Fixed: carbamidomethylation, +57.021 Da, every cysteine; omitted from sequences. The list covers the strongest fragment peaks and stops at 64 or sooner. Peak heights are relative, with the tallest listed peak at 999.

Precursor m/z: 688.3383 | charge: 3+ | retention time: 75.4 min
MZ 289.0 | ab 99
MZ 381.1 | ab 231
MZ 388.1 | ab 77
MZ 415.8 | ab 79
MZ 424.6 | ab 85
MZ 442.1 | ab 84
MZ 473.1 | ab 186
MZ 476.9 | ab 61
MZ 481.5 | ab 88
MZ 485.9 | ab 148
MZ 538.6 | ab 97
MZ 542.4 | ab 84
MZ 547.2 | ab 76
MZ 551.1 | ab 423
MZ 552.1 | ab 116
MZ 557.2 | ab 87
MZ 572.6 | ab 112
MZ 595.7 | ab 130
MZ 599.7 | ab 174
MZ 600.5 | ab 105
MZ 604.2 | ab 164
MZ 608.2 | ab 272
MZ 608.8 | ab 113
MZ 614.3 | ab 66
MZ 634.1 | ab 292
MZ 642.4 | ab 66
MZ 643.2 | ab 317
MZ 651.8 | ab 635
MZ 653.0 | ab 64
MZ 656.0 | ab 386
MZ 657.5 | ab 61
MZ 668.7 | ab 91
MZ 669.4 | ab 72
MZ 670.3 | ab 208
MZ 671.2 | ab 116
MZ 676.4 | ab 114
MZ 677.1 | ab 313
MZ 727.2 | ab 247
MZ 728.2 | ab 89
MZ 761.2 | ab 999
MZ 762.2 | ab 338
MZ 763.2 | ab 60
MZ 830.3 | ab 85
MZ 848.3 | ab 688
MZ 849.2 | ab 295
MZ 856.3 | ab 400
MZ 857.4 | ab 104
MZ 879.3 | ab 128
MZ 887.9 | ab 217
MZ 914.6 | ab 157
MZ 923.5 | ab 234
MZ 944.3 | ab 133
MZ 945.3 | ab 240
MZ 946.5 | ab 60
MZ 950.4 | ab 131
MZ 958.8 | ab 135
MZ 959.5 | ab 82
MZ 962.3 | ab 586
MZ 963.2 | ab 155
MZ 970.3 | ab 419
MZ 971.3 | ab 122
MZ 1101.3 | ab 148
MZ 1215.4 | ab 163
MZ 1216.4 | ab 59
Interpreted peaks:
y7++	388.1
y8++	481.5
y9++	547.2
y10++	604.2
y14++	848.3
b7	856.3
b7 iso1	857.4
b16++	958.8
Potential peptides:
1. RIVIGWMDMWESPMPSK (confidence 0.60)

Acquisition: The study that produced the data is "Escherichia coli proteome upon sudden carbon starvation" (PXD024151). The sample was sourced from Escherichia coli. Experimental condition: material: cells. Peptides were produced with trypsin as the protease. Data were collected with CID fragmentation on LTQ Orbitrap Elite. MS2 resolution: low (0.5 m/z tolerance).